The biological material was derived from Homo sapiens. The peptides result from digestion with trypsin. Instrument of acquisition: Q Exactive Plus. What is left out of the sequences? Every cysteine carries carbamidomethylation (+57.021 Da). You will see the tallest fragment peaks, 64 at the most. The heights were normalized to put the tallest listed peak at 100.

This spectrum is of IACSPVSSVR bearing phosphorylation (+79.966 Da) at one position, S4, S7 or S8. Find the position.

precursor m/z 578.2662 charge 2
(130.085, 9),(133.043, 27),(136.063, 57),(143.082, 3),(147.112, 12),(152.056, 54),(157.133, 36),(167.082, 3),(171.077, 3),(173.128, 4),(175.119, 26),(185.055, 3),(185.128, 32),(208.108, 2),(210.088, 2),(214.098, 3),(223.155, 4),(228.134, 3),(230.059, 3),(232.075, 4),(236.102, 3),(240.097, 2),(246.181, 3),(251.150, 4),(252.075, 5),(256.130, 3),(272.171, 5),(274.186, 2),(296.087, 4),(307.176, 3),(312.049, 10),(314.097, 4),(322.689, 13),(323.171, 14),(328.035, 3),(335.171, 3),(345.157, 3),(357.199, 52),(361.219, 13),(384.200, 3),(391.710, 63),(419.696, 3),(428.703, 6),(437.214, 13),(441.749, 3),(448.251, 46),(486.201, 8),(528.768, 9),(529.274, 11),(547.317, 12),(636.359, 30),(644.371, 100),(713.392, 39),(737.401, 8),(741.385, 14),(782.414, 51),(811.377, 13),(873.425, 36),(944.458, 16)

Ion(s) y6++ at 322.689, y4 at 448.251 and y6 at 644.371: match for S4, no match for S7. S4, not S8, is consistent with y6++ at 322.689, y4 at 448.251 and y6 at 644.371. The modified site is S4, giving IACS[Phospho]PVSSVR.

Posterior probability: 99%
Peak identities:
133.043	Imm-C(cam)
157.133	a2
175.119	y1
185.128	b2
232.075	int(AC)
274.186	y2
322.689	y6++
328.035	int(CS[Phospho])
345.157	b3
357.199	y7-H3PO4++
361.219	y3
437.214	y8-H3PO4++
448.251	y4
486.201	y8++
529.274	prec-H3PO4++
547.317	y5
644.371	y6
713.392	y7-H3PO4
811.377	y7
873.425	y8-H3PO4
944.458	y9-H3PO4